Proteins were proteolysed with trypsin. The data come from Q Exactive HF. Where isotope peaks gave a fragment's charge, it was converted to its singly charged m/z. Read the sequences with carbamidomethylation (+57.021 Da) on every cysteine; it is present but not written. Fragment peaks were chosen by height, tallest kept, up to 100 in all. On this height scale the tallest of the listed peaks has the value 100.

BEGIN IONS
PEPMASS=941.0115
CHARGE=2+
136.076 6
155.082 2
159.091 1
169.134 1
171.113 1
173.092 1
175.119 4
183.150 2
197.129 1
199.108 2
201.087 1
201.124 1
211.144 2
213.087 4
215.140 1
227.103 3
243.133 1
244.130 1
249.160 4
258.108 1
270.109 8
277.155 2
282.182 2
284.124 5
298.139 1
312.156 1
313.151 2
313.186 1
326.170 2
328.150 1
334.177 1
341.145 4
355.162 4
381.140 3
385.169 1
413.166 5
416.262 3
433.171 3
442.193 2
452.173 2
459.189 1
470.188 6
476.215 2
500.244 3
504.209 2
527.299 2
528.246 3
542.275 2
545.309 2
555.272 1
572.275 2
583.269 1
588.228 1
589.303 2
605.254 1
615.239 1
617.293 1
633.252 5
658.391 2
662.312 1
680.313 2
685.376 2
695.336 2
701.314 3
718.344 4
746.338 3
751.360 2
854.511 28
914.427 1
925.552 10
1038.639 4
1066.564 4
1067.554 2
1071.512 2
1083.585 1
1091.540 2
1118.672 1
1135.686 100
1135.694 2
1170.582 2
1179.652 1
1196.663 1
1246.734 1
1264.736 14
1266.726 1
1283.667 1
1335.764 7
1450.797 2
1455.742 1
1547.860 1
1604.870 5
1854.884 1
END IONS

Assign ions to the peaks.
ion	m/z
y1 +R	175.119
y3 +QL	416.262
y4 +E	545.309
y5 +L	658.391
y7 +PV	854.511
y8 +A	925.552
y9 +L	1038.639
y10 +P	1135.686
y11 +E	1264.736
y12 +A	1335.764
y13 +D	1450.797
y14 +P	1547.860
y15 +G	1604.870
b2 +IY	277.155
b3 +G	334.177
b6 +PDA	617.293
b7 +E	746.338
y4-H2O	527.299
y10-NH3	1118.672
y11-H2O	1246.734
b5-H2O	528.246
a2	249.160
a6	589.303
a7	718.344
int. GP	155.082
int. PV-CO	169.134
int. AE-CO	173.092
int. PL-CO	183.150
int. PV	197.129
int. EP-CO	199.108
int. AE	201.087
int. PL	211.144
int. PD	213.087
int. LE-CO	215.140
int. EP	227.103
int. LE	243.133
int. EQ	258.108
int. GPD	270.109
int. PLA	282.182
int. PDA	284.124
int. AEP	298.139
int. GPDA	341.145
int. PDAE	413.166
int. YGPD	433.171
Y immonium	136.076

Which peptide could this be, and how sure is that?
IYGPDAEPLAPVLEQLR
Match confidence: 99%

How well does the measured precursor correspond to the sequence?
The calculated m/z comes out at 941.0095, for an error of +2.2 ppm.

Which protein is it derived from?
Cholestanetriol 26-monooxygenase (vdh1, A0ABY3YRP2), residues 32 to 48.